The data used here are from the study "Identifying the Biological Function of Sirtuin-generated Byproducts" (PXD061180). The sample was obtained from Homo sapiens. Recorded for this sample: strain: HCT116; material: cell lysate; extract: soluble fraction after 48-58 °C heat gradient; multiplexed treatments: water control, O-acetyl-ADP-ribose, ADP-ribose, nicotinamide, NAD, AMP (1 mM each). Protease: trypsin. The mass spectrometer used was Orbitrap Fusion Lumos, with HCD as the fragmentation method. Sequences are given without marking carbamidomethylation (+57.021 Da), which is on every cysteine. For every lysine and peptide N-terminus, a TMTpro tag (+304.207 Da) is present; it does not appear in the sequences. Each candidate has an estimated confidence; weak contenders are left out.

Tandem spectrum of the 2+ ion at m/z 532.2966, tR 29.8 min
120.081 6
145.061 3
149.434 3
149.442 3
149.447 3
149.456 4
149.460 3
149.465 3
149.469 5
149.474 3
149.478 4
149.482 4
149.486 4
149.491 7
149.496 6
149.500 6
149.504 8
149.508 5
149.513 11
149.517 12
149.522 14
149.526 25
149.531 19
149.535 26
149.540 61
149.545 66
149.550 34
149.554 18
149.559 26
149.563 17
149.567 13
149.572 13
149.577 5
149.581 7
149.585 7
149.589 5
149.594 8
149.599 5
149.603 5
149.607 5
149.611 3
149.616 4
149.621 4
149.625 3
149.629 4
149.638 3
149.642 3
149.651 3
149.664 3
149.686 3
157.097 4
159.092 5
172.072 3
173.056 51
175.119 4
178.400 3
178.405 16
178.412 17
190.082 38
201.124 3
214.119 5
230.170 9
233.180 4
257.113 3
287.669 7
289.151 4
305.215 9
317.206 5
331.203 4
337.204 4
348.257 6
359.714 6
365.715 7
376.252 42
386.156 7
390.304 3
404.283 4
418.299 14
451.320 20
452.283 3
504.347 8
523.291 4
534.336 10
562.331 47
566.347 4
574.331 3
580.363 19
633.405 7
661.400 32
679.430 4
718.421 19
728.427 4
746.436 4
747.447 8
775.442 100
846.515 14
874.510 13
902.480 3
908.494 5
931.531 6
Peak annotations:
m/z 190.082: y2
m/z 289.151: y3
m/z 376.252: b1
m/z 562.331: b2
m/z 661.400: b3
m/z 718.421: b4
m/z 775.442: b5
m/z 874.510: b6
m/z 931.531: b7
m/z 172.072: y2-H2O
m/z 173.056: y2-NH3
m/z 348.257: a1
m/z 534.336: a2
m/z 633.405: a3
m/z 747.447: a5
m/z 846.515: a6
m/z 523.291: p-H2O^2
m/z 214.119: internal VGG
m/z 159.092: imm. W
m/z 305.215: whole tag
Possible identities: {"AWVGGVGN": "very high"}
Modifications: only the fixed ones | Chemical formula: C42[13C]7H75N11[15N]2O13 | Mass error: +0.3 ppm | Share of listed intensity explained: 37% | Bonds covered: 7 of 7 | From protein: Branched-chain-amino-acid aminotransferase, mitochondrial (BCAT2, O15382) | Residues: 220-227 | Cleavage: one end was not made by the enzyme